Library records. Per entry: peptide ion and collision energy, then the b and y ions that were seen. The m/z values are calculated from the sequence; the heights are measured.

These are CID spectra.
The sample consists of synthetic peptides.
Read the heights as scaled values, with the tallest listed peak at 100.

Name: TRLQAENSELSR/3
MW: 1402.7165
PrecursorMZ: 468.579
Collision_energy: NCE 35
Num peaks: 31
175.119 4 y1
250.153 5 b4(2+)
252.642 2 y4(2+)
258.156 8 b2
262.151 30 y2
285.672 16 b5(2+)
296.158 13 y5(2+)
350.193 92 b6(2+)
353.180 34 y6(2+)
371.240 4 b3
375.235 100 y3
407.214 51 b7(2+)
417.701 8 y7(2+)
450.730 54 b8(2+)
453.220 14 y8(2+)
499.299 34 b4
504.278 53 y4
515.252 99 b9(2+)
517.249 3 y9(2+)
570.336 30 b5
571.794 27 b10(2+)
573.791 10 y10(2+)
591.310 41 y5
615.310 12 b11(2+)
699.378 42 b6
705.353 51 y6
813.421 14 b7
834.395 3 y7
900.453 3 b8
905.432 2 y8
1029.496 1 b9

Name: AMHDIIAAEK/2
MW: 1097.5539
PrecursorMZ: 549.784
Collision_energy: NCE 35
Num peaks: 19
266.160 2 y5(2+)
276.155 2 y2
284.631 2 b5(2+)
340.144 6 b3
347.193 2 y3
418.230 4 y4
448.745 100 y8(2+)
455.171 5 b4
476.731 2 b9(2+)
514.266 9 y9(2+)
531.314 19 y5
568.255 3 b5
644.398 6 y6
681.339 2 b6
752.376 3 b7
759.425 17 y7
823.413 4 b8
896.484 8 y8
952.456 5 b9

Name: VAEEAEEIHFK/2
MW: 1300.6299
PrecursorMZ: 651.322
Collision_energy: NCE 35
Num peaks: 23
294.181 35 y2
300.155 13 b3
401.708 12 y6(2+)
429.198 18 b4
431.240 52 y3
437.227 4 y7(2+)
500.235 13 b5
501.748 9 y8(2+)
504.735 2 b9(2+)
544.324 54 y4
566.269 96 y9(2+)
601.788 93 y10(2+)
629.278 15 b6
673.367 51 y5
758.320 24 b7
802.409 95 y6
871.404 26 b8
873.446 100 y7
1002.489 70 y8
1008.463 66 b9
1131.532 55 y9
1155.532 27 b10
1202.569 5 y10

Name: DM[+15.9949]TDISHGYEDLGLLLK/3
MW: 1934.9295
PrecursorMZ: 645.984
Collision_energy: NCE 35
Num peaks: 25
260.197 1 y2
263.070 8 b2
364.117 1 b3
373.281 2 y3
479.144 2 b4
486.365 2 y4
518.706 2 b9(2+)
543.386 13 y5
583.227 3 b10(2+)
592.228 2 b5
629.346 4 y11(2+)
656.471 7 y6
672.862 13 y12(2+)
679.260 3 b6
697.282 2 b12(2+)
725.793 2 b13(2+)
729.404 14 y13(2+)
771.497 10 y7
782.335 1 b14(2+)
786.917 12 y14(2+)
837.441 100 y15(2+)
838.877 14 b15(2+)
895.419 1 b16(2+)
900.540 6 y8
1120.625 4 y10

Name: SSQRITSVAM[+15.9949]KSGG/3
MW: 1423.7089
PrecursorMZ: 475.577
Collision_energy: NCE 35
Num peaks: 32
175.071 3 b2
230.119 1 b4(2+)
248.115 3 y5(2+)
283.634 24 y6(2+)
286.661 3 b5(2+)
303.130 2 b3
333.168 17 y7(2+)
337.185 21 b6(2+)
348.188 8 y4
376.684 16 y8(2+)
380.701 12 b7(2+)
427.208 10 y9(2+)
430.235 25 b8(2+)
459.231 9 b4
465.754 37 b9(2+)
495.223 40 y5
539.271 5 b10(2+)
561.800 8 y11(2+)
566.260 100 y6
572.315 9 b5
603.319 4 b11(2+)
625.830 20 y12(2+)
646.835 15 b12(2+)
665.329 13 y7
669.346 3 y13(2+)
673.363 15 b6
675.346 11 b13(2+)
752.361 19 y8
760.395 13 b7
853.408 3 y9
859.463 9 b8
930.500 1 b9